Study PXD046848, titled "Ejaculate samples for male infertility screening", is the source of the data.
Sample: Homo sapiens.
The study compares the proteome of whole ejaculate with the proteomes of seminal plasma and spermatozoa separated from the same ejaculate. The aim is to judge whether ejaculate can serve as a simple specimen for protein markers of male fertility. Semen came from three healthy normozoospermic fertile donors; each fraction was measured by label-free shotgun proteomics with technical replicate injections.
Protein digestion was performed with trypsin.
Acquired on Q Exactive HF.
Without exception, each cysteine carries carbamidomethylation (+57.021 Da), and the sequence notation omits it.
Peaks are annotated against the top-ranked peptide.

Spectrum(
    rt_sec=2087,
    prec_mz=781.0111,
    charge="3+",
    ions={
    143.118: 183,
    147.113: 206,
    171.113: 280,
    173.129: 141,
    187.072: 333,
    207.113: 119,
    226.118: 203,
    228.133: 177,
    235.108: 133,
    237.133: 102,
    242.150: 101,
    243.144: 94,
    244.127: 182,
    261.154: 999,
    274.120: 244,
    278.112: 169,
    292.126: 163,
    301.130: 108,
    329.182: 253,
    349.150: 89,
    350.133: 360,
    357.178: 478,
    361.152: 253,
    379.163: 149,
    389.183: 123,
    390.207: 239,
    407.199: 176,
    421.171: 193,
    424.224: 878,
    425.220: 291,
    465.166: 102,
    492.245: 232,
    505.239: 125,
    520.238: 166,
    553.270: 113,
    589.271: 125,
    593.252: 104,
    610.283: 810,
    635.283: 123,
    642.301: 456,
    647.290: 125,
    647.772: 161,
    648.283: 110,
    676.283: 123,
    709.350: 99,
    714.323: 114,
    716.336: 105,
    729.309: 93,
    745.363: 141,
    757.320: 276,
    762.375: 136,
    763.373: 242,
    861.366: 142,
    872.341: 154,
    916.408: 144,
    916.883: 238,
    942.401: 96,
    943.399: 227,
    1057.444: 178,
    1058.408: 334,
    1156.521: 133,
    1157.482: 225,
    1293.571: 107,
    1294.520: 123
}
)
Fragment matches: y3 +QSR = 390.207 | y4 +D = 505.239 | y5 +H = 642.301 | y6 +D = 757.320 | y7 +N(deam) = 872.341 | y8 +A = 943.399 | y9 +D = 1058.408 | y10 +V = 1157.482 | y11 +H = 1294.520 | y11^2+ = 647.772 | y12^2+ +Y = 729.309 | y14^2+ +YT = 861.366 | b3 +GSF = 292.126 | b4 +S = 379.163 | b5 +I = 492.245 | y15-17^2+ = 916.883 | b3-18 = 274.120 | b4-18 = 361.152 | int(SIQ) = 329.182
Peptide: GSFSIQYTYHVDAN(deam)DHDQSR
Conf.: 98%
Mods: deamidation on N14
Elemental formula: C100H141N29O37
Theoretical neutral mass: 2340.0043 Da
Intensity explained: 30%
Bond coverage: 14 of 19
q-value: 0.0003
Source protein: Semenogelin-1 (SEMG1, P04279)
Location: 61-80
Order taken from the database: G1-F3, Y7-T8, Q18-R20